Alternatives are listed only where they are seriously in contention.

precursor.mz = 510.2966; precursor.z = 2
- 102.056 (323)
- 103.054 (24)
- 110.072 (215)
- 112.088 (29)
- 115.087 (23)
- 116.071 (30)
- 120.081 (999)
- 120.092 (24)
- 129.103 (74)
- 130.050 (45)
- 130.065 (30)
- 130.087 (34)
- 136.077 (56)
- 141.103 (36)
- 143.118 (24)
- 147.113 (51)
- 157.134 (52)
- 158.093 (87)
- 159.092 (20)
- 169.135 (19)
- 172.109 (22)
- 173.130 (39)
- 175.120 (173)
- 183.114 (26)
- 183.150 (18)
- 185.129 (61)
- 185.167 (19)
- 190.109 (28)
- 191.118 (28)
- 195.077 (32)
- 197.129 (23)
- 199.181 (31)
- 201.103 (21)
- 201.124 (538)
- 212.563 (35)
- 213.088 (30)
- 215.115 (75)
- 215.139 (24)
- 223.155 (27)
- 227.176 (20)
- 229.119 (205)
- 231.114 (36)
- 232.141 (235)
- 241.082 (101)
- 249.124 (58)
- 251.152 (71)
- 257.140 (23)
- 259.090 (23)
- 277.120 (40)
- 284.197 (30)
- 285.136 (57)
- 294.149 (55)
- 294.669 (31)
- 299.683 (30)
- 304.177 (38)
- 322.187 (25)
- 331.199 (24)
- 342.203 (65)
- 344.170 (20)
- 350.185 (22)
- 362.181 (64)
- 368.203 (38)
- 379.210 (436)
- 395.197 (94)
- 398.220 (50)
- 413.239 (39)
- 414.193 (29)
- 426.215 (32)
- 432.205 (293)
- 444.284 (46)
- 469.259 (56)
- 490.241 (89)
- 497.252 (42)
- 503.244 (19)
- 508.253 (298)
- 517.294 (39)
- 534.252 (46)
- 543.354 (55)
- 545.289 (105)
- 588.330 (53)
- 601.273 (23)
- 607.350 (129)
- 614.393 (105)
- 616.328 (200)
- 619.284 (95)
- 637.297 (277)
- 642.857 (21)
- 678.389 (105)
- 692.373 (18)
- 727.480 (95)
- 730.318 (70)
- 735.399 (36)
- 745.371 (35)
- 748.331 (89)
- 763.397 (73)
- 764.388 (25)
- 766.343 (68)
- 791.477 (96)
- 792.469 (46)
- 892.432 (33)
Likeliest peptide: DILAVLTM(+15.99)K
Est. probability: 99%
Alternative assignments: none
PTMs: oxidation on M8
Chemical formula: C45H82N10O14S
Theoretical neutral mass: 1018.5733 Da
Error: +5.3 ppm
Matched intensity: 22%
Bond coverage: 6 of 8
From protein: Heat shock 70 kDa protein 14 (HSPA14, Q0VDF9)
Protein positions: 475-483
Taxon: Homo sapiens
Stretches of unproven order: D1-I2, V5-L6
Peak assignments: {"147.113": "y1", "294.149": "y2", "395.197": "y3", "607.350": "y5", "304.177": "y5^2", "678.389": "y6", "791.477": "y7", "229.119": "b2", "342.203": "b3", "413.239": "b4", "129.103": "y1-H2O", "130.087": "y1-NH3", "277.120": "y2-NH3", "331.199": "y3-CH4SO", "444.284": "y4-CH4SO", "543.354": "y5-CH4SO", "614.393": "y6-CH4SO", "201.124": "a2"}
Probably mixed in: FFHLAFEEEFGR/3 at m/z 510.25, with y1 175.120, y2 232.141, y3 379.210, b3 432.205, y4 508.253, b4 545.289, b5 616.328, y5 637.297, b6 763.397, y6 766.343, b7 892.432

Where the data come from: The sample analysed here came from Homo sapiens. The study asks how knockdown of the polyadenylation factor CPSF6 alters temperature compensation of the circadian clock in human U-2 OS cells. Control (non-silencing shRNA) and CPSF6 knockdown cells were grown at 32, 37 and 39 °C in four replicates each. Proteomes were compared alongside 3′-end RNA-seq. Experimental condition: strain: U-2 OS; material: cells. Protein cleavage by trypsin. Precursors were fragmented using HCD; instrument: Q Exactive HF.